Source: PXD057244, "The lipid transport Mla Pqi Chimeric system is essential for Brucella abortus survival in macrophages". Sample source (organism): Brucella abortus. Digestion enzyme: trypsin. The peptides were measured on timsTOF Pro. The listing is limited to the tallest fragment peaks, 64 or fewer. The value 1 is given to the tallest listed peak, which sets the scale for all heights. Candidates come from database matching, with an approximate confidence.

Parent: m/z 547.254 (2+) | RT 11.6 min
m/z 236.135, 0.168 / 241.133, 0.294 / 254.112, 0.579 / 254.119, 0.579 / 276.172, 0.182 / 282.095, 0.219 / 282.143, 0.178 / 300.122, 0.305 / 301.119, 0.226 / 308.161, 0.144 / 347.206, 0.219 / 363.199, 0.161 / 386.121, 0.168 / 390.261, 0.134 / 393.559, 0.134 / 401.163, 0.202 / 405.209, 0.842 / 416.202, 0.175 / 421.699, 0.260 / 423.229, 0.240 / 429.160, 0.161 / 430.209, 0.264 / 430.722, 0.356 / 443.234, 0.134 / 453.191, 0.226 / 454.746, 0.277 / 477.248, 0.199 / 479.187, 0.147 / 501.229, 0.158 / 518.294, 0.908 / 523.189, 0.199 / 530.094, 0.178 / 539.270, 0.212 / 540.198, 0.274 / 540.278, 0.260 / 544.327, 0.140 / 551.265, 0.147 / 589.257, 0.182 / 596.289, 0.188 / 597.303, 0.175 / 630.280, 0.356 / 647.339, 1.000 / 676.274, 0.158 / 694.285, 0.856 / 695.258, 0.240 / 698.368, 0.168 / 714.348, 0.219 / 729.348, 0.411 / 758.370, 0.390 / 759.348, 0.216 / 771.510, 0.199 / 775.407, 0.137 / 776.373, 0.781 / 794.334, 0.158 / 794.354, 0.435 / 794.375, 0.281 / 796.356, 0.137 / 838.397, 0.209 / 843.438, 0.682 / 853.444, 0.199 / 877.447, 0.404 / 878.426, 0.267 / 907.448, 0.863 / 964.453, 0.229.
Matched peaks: 276.172 [y2 +TR], 405.209 [y3 +E], 518.294 [y4 +I], 647.339 [y5 +E], 776.373 [y6 +E], 964.453 [y8 +ST], 758.370 [y6-18], 759.348 [y6-17], 430.209 [y7-18^2], 300.122 [b3-18], 429.160 [b4-18]
Hits:
* ESTEEIETR, probability 99%
Modifications: none
Molecular formula: C43H72N12O21
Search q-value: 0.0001
Order taken from the database: S2-T3, T8-R9